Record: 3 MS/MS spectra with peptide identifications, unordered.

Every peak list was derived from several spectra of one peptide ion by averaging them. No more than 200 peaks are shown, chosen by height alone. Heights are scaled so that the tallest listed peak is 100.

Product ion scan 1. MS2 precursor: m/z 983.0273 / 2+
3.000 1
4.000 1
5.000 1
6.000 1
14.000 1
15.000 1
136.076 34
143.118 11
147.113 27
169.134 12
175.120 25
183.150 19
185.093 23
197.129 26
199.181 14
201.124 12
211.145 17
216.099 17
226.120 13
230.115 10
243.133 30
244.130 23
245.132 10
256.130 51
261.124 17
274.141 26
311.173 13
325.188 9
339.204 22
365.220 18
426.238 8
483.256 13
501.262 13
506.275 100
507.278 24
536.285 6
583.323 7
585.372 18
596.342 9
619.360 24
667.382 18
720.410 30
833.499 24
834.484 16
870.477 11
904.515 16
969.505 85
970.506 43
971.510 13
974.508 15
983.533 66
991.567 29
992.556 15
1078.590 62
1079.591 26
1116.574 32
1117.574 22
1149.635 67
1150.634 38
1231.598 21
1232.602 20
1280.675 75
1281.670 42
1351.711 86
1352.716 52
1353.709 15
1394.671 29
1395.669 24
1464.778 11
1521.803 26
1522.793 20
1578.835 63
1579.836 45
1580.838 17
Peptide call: TTAIGGLAMASSALTLPFSR
Estimated confidence: very strong, 99%
Mods: none; Chemical formula: C86H145N23O27S; Calculated mass: 1964.0401 Da; Source protein: Dimethyl sulfoxide reductase DmsA (dmsA, P18775)
What each peak is:
175.120: y1
183.150: internal LP-CO
185.093: b2-H2O
211.145: internal LP
245.132: internal PF
256.130: b3-H2O
274.141: b3
426.238: b5-H2O
483.256: b6-H2O
501.262: b6
506.275: y4
507.278: y4 isotope
596.342: b7-H2O
619.360: y5
667.382: b8-H2O
720.410: y6
833.499: y7
904.515: y8
974.508: b11
991.567: y9
992.556: y9 isotope
1078.590: y10
1079.591: y10 isotope
1149.635: y11
1150.634: y11 isotope
1280.675: y12
1281.670: y12 isotope
1351.711: y13
1352.716: y13 isotope
1353.709: y13 2nd isotope
1464.778: y14
1521.803: y15
1522.793: y15 isotope
1578.835: y16
1579.836: y16 isotope
1580.838: y16 2nd isotope

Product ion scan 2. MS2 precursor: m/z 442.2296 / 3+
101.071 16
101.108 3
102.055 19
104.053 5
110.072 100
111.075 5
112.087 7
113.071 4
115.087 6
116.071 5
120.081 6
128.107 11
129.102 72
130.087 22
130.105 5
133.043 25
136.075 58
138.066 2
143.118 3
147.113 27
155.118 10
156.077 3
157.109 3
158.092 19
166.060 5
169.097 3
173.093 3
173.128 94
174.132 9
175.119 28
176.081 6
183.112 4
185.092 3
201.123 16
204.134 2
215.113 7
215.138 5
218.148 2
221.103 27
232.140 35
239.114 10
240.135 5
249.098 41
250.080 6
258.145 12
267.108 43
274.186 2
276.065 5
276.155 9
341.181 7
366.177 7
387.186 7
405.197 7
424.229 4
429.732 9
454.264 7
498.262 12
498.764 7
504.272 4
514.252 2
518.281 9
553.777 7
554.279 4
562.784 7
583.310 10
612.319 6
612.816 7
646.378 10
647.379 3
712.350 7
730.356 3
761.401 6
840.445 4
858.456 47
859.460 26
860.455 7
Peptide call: TVEHPDKLEEK
Estimated confidence: very strong, 99%
Mods: none; Chemical formula: C57H93N15O21; Calculated mass: 1323.6670 Da; Source protein: Maltose/maltodextrin-binding periplasmic protein (malE, P0AEX9)
What each peak is:
101.108: immonium K
102.055: immonium E
110.072: immonium H
111.075: immonium H isotope
129.102: y1-H2O
130.087: y1-NH3
130.105: y1-H2O isotope
147.113: y1
173.128: a2
174.132: a2 isotope
183.112: b2-H2O
201.123: b2
239.114: internal EH-CO
249.098: internal EH-H2O
258.145: y2-H2O
267.108: internal EH
276.155: y2
341.181: internal PDK
366.177: internal VEH
387.186: y3-H2O
405.197: y3
429.732: y7++
454.264: internal PDKL
498.262: y8++
498.764: y8++ isotope
518.281: y4
553.777: y9-H2O++
554.279: y9-H2O++ isotope
562.784: y9++
583.310: internal PDKLE
612.319: y10++
612.816: y10++ isotope
646.378: y5
647.379: y5 isotope
712.350: internal PDKLEE
761.401: y6
840.445: y7-H2O
858.456: y7
859.460: y7 isotope
860.455: y7 2nd isotope

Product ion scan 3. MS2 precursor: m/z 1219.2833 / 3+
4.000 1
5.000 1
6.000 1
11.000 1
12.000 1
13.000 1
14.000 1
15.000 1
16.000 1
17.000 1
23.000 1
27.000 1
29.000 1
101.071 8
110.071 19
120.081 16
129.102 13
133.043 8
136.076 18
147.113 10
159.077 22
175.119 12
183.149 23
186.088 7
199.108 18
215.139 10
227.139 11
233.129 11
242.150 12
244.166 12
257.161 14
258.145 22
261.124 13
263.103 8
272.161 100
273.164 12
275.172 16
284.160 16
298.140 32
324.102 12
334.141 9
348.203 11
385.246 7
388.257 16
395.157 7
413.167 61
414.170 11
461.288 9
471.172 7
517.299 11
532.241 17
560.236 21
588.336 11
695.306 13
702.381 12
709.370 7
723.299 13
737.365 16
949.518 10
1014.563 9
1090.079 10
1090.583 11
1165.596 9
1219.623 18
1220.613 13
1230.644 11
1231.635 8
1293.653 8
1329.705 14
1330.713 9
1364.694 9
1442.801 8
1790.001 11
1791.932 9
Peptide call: TGILPEADFYC[Carbamidomethyl]PIPYEPLHIVTDQALNAEIQK
Estimated confidence: strong, 90%
Mods: carbamidomethylation on C11; Chemical formula: C167H255N39O51S; Calculated mass: 3654.8280 Da; Source protein: Uncharacterized protein YdhS (ydhS, P77148)
What each peak is:
101.071: immonium Q
110.071: immonium H
120.081: immonium F
129.102: y1-H2O
133.043: immonium C(cam)
136.076: immonium Y
147.113: y1
159.077: b2
186.088: internal NA
233.129: internal PY-CO
242.150: internal IQ
244.166: a3
257.161: y2-H2O
258.145: y2-NH3
261.124: internal PY
263.103: internal DF
272.161: b3
273.164: b3 isotope
275.172: y2
298.140: internal PEA
324.102: internal YC[Carbamidomethyl]
334.141: internal ADF
348.203: internal PLH
385.246: b4
388.257: y3
413.167: internal PEAD
414.170: internal PEAD isotope
461.288: internal PLHI
471.172: internal FYC[Carbamidomethyl]
517.299: y4
560.236: internal PEADF
588.336: y5
702.381: y6
723.299: internal PEADFY
737.365: internal PYEPLH
1014.563: y9
1090.079: y19++
1090.583: y19++ isotope
1230.644: y11
1231.635: y11 isotope
1329.705: y12
1330.713: y12 isotope
1442.801: y13
1790.001: y16

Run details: The sample comes from Escherichia coli. Fragmentation = HCD.